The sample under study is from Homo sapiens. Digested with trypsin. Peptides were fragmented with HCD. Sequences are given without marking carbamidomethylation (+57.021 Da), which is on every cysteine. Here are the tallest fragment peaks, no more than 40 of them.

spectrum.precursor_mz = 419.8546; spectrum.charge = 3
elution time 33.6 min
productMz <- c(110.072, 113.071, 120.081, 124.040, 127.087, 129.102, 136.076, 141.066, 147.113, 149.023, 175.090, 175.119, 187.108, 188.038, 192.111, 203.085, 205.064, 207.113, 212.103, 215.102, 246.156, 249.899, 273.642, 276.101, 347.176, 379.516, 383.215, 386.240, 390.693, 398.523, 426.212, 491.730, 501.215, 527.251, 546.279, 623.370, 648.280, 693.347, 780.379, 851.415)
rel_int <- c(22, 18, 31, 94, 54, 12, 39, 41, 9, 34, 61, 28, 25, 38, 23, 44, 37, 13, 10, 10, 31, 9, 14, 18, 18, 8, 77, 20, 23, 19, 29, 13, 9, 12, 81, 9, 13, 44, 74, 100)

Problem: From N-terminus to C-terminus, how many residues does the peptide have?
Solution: 11 amino acid residues.

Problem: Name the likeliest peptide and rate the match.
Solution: GM[+15.9949]AMASFYHAR (99%)

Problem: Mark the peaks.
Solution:
immonium H: 110.072
immonium F: 120.081
immonium Y: 136.076
b2-CH4SO: 141.066
internal AM-CO: 175.090
y1: 175.119
y3 2+: 192.111
internal AM: 203.085
b2: 205.064
b3-CH4SO: 212.103
y2: 246.156
y4 2+: 273.642
b3: 276.101
y5 2+: 347.176
y3: 383.215
y6 2+: 390.693
parent-CH4SO 3+: 398.523
y7 2+: 426.212
y8 2+: 491.730
b6-CH4SO: 501.215
y9 2+: 527.251
y4: 546.279
b7-CH4SO: 648.280
y5: 693.347
y6: 780.379
y7: 851.415

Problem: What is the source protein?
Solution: LRP2-binding protein (LRP2BP, Q9P2M1), residues 295 to 305.

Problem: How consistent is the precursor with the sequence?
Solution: Calculated m/z: 419.8550; error: -0.9 ppm.